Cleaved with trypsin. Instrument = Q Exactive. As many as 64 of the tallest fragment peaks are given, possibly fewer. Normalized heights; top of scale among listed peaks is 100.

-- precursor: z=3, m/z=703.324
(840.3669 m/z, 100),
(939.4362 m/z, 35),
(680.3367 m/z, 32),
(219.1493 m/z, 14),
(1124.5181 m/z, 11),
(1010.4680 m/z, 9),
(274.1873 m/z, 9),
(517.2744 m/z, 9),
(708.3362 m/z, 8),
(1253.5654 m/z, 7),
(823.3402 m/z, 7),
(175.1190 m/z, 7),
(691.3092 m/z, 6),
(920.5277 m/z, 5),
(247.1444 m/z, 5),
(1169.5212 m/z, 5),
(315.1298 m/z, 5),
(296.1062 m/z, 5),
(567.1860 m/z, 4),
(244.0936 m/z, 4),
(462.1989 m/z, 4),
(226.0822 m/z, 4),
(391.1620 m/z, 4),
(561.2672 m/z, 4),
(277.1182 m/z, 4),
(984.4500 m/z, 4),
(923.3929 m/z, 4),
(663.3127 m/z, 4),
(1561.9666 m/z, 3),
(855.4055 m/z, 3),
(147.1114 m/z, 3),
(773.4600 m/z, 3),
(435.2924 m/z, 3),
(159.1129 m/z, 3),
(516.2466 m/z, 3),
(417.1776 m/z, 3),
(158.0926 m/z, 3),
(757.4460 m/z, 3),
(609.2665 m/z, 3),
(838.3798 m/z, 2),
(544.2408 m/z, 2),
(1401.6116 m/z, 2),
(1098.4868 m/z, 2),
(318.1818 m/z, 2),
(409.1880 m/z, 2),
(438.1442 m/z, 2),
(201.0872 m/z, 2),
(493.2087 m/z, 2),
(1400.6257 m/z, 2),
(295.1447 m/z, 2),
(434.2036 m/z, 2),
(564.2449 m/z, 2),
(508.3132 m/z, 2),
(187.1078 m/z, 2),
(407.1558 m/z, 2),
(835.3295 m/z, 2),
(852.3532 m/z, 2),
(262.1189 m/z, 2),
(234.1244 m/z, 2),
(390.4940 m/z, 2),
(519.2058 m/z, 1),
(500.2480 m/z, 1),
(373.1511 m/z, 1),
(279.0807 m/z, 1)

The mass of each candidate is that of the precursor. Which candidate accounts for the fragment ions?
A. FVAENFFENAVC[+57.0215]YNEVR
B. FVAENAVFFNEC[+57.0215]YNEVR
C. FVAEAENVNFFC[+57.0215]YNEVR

Answer: A, FVAENFFENAVC[+57.0215]YNEVR. b and y ion matches: 18 for A, 8 for B and 7 for C.

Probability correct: 99%
Ion assignments: y1 (175.1190) | y2 (274.1873) | y4 (517.2744) | y5 (680.3367) | y6 (840.3669) | y7 (939.4362) | y8 (1010.4680) | y9 (1124.5181) | y10 (1253.5654) | y11 (1400.6257) | b2 (247.1444) | b3 (318.1818) | b5 (561.2672) | b6 (708.3362) | b7 (855.4055) | b8 (984.4500) | b9 (1098.4868) | b10 (1169.5212) | y1-NH3 (158.0926) | y4-NH3 (500.2480) | y5-NH3 (663.3127) | y6-NH3 (823.3402) | b5-NH3 (544.2408) | b6-NH3 (691.3092) | b7-NH3 (838.3798) | a2 (219.1493) | internal AE (201.0872) | internal EN-H2O (226.0822) | internal NF-CO (234.1244) | internal EN (244.0936) | internal NF (262.1189) | internal FE (277.1182) | internal FF (295.1447) | internal AEN (315.1298) | internal ENF-H2O (373.1511) | internal ENF (391.1620) | internal YNE (407.1558) | internal NFF (409.1880) | internal C[+57.0215]YN (438.1442) | internal AENF (462.1989) | internal C[+57.0215]YNE (567.1860)